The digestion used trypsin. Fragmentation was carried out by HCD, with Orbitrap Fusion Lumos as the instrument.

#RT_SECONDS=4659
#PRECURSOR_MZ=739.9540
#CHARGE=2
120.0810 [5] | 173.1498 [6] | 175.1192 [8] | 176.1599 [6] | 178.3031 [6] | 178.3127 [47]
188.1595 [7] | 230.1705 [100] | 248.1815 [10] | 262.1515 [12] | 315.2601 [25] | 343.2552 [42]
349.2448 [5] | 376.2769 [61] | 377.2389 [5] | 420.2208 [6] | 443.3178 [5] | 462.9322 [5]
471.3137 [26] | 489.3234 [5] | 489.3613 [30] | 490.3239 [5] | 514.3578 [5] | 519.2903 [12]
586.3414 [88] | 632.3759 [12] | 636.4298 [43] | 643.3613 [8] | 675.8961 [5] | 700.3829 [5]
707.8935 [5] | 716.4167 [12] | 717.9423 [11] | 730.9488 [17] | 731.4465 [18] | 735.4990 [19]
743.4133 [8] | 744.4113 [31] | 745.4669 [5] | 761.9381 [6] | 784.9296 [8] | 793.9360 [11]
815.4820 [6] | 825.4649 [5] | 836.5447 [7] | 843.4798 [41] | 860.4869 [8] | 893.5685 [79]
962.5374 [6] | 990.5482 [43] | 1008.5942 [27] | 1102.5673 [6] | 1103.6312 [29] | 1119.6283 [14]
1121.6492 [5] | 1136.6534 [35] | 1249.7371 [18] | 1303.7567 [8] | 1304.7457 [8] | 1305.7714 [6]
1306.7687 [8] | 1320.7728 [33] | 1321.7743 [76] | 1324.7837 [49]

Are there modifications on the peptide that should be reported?
Yes. The peptide carries the following: a TMT 6/10/11-plex tag on the N-terminus and a TMT 6/10/11-plex tag on K9.

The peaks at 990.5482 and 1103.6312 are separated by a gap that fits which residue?
The step is 113.0830; leucine or isoleucine (L/I) has residue mass 113.0841 and matches it.

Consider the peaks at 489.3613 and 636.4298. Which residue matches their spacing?
They sit 147.0685 apart, and that matches phenylalanine (F) (residue mass 147.0684).

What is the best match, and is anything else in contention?
[TMT6plex]-LQDGTVFLK[TMT6plex]
P(correct): 99%
Next best: none

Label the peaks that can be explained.
120.0810 is immonium F, 230.1705 is tag ion, 315.2601 is a1, 343.2552 is b1, 376.2769 is y1, 443.3178 is a2, 471.3137 is b2, 489.3613 is y2, 586.3414 is b3, 636.4298 is y3, 643.3613 is b4, 716.4167 is a5, 730.9488 is parent-H2O++, 731.4465 is parent-NH3++, 735.4990 is y4, 744.4113 is b5, 815.4820 is a6, 825.4649 is b6-H2O, 836.5447 is y5, 843.4798 is b6, 893.5685 is y6, 990.5482 is b7, 1008.5942 is y7, 1103.6312 is b8, 1119.6283 is y8-NH3, 1136.6534 is y8

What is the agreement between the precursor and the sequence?
Calculated m/z 739.9528 implies an error of +1.6 ppm.

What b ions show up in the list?
b1, b2, b3, b4, b5, b6, b7 and b8.

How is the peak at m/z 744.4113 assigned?
The ion b5 accounts for m/z 744.4113: the first 5 residues (LQDGT), charge 1+.